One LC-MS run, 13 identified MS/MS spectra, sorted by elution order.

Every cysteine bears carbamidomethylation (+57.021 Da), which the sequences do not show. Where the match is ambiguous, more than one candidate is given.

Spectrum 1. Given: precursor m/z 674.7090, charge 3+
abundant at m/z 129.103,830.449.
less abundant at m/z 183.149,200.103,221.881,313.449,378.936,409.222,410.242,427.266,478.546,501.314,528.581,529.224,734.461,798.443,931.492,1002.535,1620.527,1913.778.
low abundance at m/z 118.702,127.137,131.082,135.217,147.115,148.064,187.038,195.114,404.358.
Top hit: KVAQPPLSAQATGSGQPTRK
Est. probability: 90%
Calculated mass: 2021.1018 Da
Mass error: +1.7 ppm
From protein: E3 ubiquitin-protein ligase ZNF598 (ZNF598, Q86UK7)
Residues: 515-534
Species: Homo sapiens
Measured neutral mass: 2021.105 Da
Annotated peaks: 129.10 (y1-H2O), 147.12 (y1), 195.11 (PP internal), 200.10 (AQ internal), 410.24 (b4-NH3), 427.27 (b4), 501.31 (y4), 734.46 (b7), 798.44 (y16++), 830.45 (y8), 931.49 (y9), 1002.54 (y10)

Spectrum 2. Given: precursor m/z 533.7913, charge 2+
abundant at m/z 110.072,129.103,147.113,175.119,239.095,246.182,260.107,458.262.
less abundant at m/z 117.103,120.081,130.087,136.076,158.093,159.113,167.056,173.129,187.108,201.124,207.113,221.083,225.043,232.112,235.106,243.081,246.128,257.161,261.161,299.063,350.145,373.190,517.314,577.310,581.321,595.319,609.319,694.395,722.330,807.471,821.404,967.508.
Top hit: VCLVHPDVK
Est. probability: 99%
Calculated mass: 1065.5641 Da
Mass error: +3.7 ppm
From protein: Putative GTP-binding protein 6 (GTPBP6, O43824)
Residues: 98-106
Species: Homo sapiens
Measured neutral mass: 1065.568 Da
Annotated peaks: 110.07 (H immonium), 129.10 (y1-H2O), 130.09 (y1-NH3), 147.11 (y1), 232.11 (a2), 246.18 (y2), 260.11 (b2), 350.15 (HPD internal), 373.19 (b3), 458.26 (y4), 577.31 (y5-H2O), 581.32 (a5), 595.32 (y5), 609.32 (b5), 694.40 (y6), 807.47 (y7), 821.40 (b7), 967.51 (y8)

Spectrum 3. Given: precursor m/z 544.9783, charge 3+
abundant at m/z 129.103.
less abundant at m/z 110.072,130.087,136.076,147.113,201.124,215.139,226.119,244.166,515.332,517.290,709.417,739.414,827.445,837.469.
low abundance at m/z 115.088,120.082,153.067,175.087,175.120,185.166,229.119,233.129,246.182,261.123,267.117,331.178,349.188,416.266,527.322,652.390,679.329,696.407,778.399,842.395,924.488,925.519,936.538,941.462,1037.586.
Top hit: ELKPQTVQGHVQLR
Est. probability: 99%
Calculated mass: 1631.9107 Da
Mass error: +1.4 ppm
From protein: Tetratricopeptide repeat protein 21B (TTC21B, Q7Z4L5)
Residues: 1110-1123
Species: Homo sapiens
Measured neutral mass: 1631.913 Da
Annotated peaks: 110.07 (H immonium), 175.12 (y1), 215.14 (a2), 416.27 (y3), 515.33 (y4), 652.39 (y5), 709.42 (y6), 837.47 (y7), 936.54 (y8), 1037.59 (y9)

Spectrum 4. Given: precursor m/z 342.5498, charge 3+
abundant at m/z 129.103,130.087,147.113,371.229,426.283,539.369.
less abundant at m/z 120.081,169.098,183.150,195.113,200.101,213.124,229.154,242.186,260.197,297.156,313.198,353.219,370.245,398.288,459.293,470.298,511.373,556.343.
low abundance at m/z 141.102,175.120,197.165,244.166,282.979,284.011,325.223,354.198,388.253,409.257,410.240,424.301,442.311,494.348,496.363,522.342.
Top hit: KIEVPAQLK
Est. probability: 99%
Calculated mass: 1024.6281 Da
Mass error: -0.5 ppm
From protein: Protein ELYS (AHCTF1, Q8WYP5)
Residues: 2133-2141
Species: Homo sapiens
Measured neutral mass: 1024.628 Da
Annotated peaks: 129.10 (y1-H2O), 130.09 (y1-NH3), 141.10 (PA-CO internal), 147.11 (y1), 169.10 (PA internal), 200.10 (AQ internal), 242.19 (b2), 260.20 (y2), 297.16 (PAQ internal), 353.22 (b3-H2O), 370.25 (y3-H2O), 371.23 (b3), 388.25 (y3), 410.24 (PAQL internal), 459.29 (y4), 470.30 (b4), 556.34 (y5)

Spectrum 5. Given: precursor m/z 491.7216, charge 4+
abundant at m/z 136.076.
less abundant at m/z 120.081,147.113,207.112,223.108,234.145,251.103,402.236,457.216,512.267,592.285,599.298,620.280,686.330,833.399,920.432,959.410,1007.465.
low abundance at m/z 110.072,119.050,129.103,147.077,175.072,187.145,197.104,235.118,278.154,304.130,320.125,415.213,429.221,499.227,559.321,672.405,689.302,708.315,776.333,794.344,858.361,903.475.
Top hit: GRENYSSYSSFSSPHMK
Est. probability: 99%
Calculated mass: 1962.8530 Da
Mass error: +2.2 ppm
From protein: DBIRD complex subunit ZNF326 (ZNF326, Q5BKZ1)
Residues: 150-166
Species: Homo sapiens
Measured neutral mass: 1962.857 Da
Annotated peaks: 110.07 (H immonium), 120.08 (F immonium), 129.10 (y1-H2O), 136.08 (Y immonium), 147.08 (SS-CO internal), 147.11 (y1), 175.07 (SS internal), 197.10 (b2-NH3), 223.11 (YS-CO internal), 235.12 (PH internal), 251.10 (YS internal), 278.15 (y2), 415.21 (y3), 429.22 (a4), 457.22 (b4), 512.27 (y4), 592.29 (a5), 599.30 (y5), 620.28 (b5), 686.33 (y6), 689.30 (b6-H2O), 776.33 (b7-H2O), 794.34 (b7), 833.40 (y7), 920.43 (y8), 1007.47 (y9)

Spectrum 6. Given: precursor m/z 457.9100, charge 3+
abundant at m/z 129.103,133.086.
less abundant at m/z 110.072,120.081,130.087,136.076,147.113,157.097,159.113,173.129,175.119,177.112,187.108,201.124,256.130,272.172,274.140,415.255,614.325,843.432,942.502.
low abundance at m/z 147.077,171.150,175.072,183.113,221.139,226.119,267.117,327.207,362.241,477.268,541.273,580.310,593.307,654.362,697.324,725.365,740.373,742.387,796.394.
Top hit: [+43.0058]-LSSVVTQHDSKK
Est. probability: 90%
Calculated mass: 1370.7154 Da
Mass error: -5.3 ppm
From protein: Tyrosine--tRNA ligase, cytoplasmic (YARS1, P54577)
Residues: 136-147
Species: Homo sapiens
Measured neutral mass: 1370.708 Da
Annotated peaks: 110.07 (H immonium), 129.10 (a1), 130.09 (y1-NH3), 147.08 (SS-CO internal), 147.11 (y1), 157.10 (b1), 159.11 (SV-CO internal), 173.13 (VT-CO internal), 175.07 (SS internal), 183.11 (VT-H2O internal), 187.11 (SV internal), 201.12 (VT internal), 226.12 (b2-H2O), 256.13 (SSV-H2O internal), 274.14 (SSV internal), 362.24 (y3), 477.27 (y4), 614.33 (y5), 725.37 (y6-NH3), 742.39 (y6), 843.43 (y7), 942.50 (y8)

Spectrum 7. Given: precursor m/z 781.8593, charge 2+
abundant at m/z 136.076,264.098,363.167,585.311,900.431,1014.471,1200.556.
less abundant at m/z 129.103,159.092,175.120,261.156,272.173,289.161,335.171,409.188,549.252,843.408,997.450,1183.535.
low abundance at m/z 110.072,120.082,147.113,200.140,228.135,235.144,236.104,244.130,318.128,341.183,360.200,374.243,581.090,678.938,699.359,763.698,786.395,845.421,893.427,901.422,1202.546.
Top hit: [+43.0058]-GYVWNGGSNPQANR
Est. probability: 99%
Calculated mass: 1561.7022 Da
Mass error: +1.2 ppm
From protein: Serine/threonine-protein kinase RIO1 (RIOK1, Q9BRS2)
Residues: 82-95
Species: Homo sapiens
Measured neutral mass: 1561.704 Da
Annotated peaks: 136.08 (Y immonium), 159.09 (W immonium), 175.12 (y1), 236.10 (a2), 264.10 (b2), 289.16 (y2), 335.17 (a3), 360.20 (y3), 363.17 (b3), 549.25 (b4), 585.31 (y5), 699.36 (y6), 786.40 (y7), 843.41 (y8), 900.43 (y9), 997.45 (y10-NH3), 1014.47 (y10), 1183.54 (y11-NH3), 1200.56 (y11)

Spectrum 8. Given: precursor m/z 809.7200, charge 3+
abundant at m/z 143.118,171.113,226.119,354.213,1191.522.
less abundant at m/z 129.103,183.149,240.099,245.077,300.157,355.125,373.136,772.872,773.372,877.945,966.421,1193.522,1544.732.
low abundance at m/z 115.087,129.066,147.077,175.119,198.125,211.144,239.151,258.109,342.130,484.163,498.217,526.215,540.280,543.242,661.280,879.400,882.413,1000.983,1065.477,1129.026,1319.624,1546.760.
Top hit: AVEQDEPIPQKPQSAFYYCR at M+1
Est. probability: 90%
Calculated mass: 2425.1372 Da
From protein: Ral GTPase-activating protein subunit alpha-1 (RALGAPA1, Q6GYQ0)
Residues: 1747-1766
Species: Homo sapiens
Measured neutral mass: 2426.138 Da (M+1 peak)
Annotated peaks: 143.12 (a2), 171.11 (b2), 175.12 (y1), 183.15 (PI-CO internal), 198.13 (PQ-CO internal), 211.14 (PI internal), 226.12 (PQ internal), 240.10 (EQ-H2O internal), 245.08 (DE internal), 258.11 (EQ internal), 300.16 (b3), 342.13 (DEP internal), 354.21 (PQK internal), 355.13 (EQD-H2O internal), 373.14 (EQD internal), 498.22 (y3), 526.22 (b5-NH3), 543.24 (b5), 661.28 (y4), 772.87 (y12++), 773.37 (y12++ M+1), 877.95 (y14++), 882.41 (b8), 966.42 (y7), 1191.52 (y9), 1319.62 (y10), 1544.73 (y12)

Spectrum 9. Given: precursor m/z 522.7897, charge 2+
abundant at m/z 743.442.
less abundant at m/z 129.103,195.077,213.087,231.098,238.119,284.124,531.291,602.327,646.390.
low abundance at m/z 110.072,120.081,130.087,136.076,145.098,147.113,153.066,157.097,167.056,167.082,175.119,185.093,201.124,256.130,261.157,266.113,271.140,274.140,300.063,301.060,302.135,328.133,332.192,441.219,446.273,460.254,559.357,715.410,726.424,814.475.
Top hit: [+42.0106]-STAPSLSALR
Est. probability: 99%
Calculated mass: 1043.5611 Da
Mass error: +3.6 ppm
From protein: Zinc finger protein 503 (ZNF503, Q96F45)
Residues: 2-11
Species: Homo sapiens
Measured neutral mass: 1043.565 Da
Annotated peaks: 157.10 (PS-CO internal), 167.08 (PS-H2O internal), 175.12 (y1), 185.09 (PS internal), 201.12 (SL internal), 213.09 (b2-H2O), 231.10 (b2), 238.12 (APS-H2O internal), 256.13 (APS internal), 274.14 (a3), 284.12 (b3-H2O), 302.14 (b3), 446.27 (y4), 559.36 (y5), 646.39 (y6), 743.44 (y7), 814.48 (y8)

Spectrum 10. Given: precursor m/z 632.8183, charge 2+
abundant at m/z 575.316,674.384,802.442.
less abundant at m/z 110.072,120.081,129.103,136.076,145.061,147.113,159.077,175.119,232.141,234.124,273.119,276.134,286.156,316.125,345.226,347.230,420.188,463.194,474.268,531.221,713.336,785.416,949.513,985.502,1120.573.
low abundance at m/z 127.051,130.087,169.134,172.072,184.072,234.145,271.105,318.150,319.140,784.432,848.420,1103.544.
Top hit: [+43.0058]-TGNFQVTELGR
Est. probability: 99%
Calculated mass: 1263.6208 Da
Mass error: +1.0 ppm
From protein: U5 small nuclear ribonucleoprotein 200 kDa helicase (SNRNP200, O75643)
Residues: 976-986
Species: Homo sapiens
Measured neutral mass: 1263.622 Da
Annotated peaks: 120.08 (F immonium), 145.06 (b1), 172.07 (GN internal), 175.12 (y1), 184.07 (b2-H2O), 232.14 (y2), 276.13 (FQ internal), 316.13 (b3), 319.14 (GNF internal), 345.23 (y3), 463.19 (b4), 474.27 (y4), 575.32 (y5), 674.38 (y6), 784.43 (y7-H2O), 785.42 (y7-NH3), 802.44 (y7), 949.51 (y8), 1103.54 (y10-NH3), 1120.57 (y10)

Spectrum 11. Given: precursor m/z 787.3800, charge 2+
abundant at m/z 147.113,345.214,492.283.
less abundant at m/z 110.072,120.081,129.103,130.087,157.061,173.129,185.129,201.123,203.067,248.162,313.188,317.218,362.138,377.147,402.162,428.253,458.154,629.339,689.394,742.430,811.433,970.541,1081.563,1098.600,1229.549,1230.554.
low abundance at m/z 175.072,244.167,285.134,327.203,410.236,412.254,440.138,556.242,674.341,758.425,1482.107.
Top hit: SDDGTQDLLHFPTK
Est. probability: 99%
Calculated mass: 1572.7420 Da
Mass error: +2.2 ppm
From protein: PR domain zinc finger protein 10 (PRDM10, Q9NQV6)
Residues: 424-437
Species: Homo sapiens
Measured neutral mass: 1572.745 Da
Annotated peaks: 110.07 (H immonium), 120.08 (F immonium), 129.10 (y1-H2O), 130.09 (y1-NH3), 147.11 (y1), 175.07 (a2), 203.07 (b2), 248.16 (y2), 285.13 (HF internal), 327.20 (y3-H2O), 345.21 (y3), 402.16 (DGTQ internal), 458.15 (b5-H2O), 492.28 (y4), 629.34 (y5), 742.43 (y6), 970.54 (y8), 1081.56 (y9-NH3), 1098.60 (y9), 1229.55 (b11), 1230.55 (b11 M+1)

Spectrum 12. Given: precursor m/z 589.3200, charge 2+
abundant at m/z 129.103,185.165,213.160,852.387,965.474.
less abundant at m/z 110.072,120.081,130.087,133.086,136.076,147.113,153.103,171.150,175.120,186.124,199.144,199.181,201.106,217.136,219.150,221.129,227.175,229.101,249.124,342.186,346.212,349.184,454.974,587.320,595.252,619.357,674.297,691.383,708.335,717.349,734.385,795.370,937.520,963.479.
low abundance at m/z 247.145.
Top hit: VLLGSLMDSSR
Est. probability: 99%
Calculated mass: 1176.6173 Da
Mass error: +6.9 ppm
From protein: Uncharacterized protein C19orf44 (C19orf44, Q9H6X5)
Residues: 220-230
Species: Homo sapiens
Measured neutral mass: 1176.625 Da
Annotated peaks: 175.12 (y1), 185.17 (a2), 199.18 (LL-CO internal), 213.16 (b2), 227.18 (LL internal), 349.18 (y3), 595.25 (y5), 708.34 (y6), 795.37 (y7), 852.39 (y8), 965.47 (y9)

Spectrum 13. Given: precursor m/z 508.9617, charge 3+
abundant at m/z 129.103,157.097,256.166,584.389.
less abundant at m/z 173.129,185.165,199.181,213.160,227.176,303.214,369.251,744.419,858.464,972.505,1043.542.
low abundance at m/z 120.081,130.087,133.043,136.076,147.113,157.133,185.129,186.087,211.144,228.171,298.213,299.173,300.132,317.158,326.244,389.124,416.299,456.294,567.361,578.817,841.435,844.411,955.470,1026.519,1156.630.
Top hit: [+43.0058]-LVILANNCPALRK
Est. probability: 99%
Calculated mass: 1523.8606 Da
Mass error: +1.7 ppm
From protein: Large ribosomal subunit protein eL30 (RPL30, P62888)
Residues: 45-57
Species: Homo sapiens
Measured neutral mass: 1523.863 Da
Annotated peaks: 129.10 (a1), 130.09 (y1-NH3), 133.04 (C(cam) immonium), 147.11 (y1), 157.10 (b1), 157.13 (LA-CO internal), 185.13 (LA internal), 185.17 (VI-CO internal), 186.09 (AN internal), 199.18 (IL-CO internal), 213.16 (VI internal), 227.18 (IL internal), 228.17 (a2), 256.17 (b2), 298.21 (ILA internal), 299.17 (LAN internal), 300.13 (ANN internal), 303.21 (y2), 326.24 (VIL internal), 369.25 (b3), 389.12 (NNC internal), 416.30 (y3), 567.36 (y5-NH3), 578.82 (y10++), 584.39 (y5), 744.42 (y6), 841.44 (y7-NH3), 858.46 (y7), 955.47 (y8-NH3), 972.51 (y8), 1026.52 (y9-NH3), 1043.54 (y9), 1156.63 (y10)

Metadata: Sample source (organism): Homo sapiens. Sample details: strain: HEK293T; material: cells; method: Q Exactive, data-dependent MS/MS. The proteins underwent trypsin digestion. Dissociation method: HCD.